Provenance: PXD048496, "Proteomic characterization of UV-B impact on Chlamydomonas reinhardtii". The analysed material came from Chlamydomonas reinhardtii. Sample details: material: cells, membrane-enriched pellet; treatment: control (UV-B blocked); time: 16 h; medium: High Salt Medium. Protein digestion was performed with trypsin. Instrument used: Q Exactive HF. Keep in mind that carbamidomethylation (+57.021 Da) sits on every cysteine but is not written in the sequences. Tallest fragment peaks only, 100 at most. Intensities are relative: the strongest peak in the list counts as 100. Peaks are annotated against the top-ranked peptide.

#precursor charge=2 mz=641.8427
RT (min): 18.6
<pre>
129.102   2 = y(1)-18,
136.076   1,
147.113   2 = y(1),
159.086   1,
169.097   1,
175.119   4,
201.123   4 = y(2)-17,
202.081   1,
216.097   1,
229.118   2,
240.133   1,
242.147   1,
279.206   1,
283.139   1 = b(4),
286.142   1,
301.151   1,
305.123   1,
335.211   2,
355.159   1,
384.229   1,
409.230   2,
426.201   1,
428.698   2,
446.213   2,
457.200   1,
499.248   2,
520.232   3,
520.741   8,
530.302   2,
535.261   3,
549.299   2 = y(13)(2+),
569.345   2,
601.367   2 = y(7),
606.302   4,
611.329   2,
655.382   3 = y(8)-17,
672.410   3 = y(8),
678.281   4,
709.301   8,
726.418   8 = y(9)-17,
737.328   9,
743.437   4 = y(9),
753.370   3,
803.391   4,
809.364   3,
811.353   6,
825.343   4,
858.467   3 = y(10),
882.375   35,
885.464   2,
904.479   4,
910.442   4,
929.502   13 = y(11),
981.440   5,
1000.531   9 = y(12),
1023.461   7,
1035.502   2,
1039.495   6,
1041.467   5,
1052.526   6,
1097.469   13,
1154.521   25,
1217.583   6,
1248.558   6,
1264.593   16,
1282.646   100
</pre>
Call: GGAPAADAAAVAAAAK, 0.90
Modifications: none; Theoretical neutral mass: 1281.6677 Da; Mass error: +2.4 ppm; Backbone bonds with an ion: 8 of 15; Neutral mass: 1281.671 Da; Residues the ladder does not order: G1-A3, A10-A15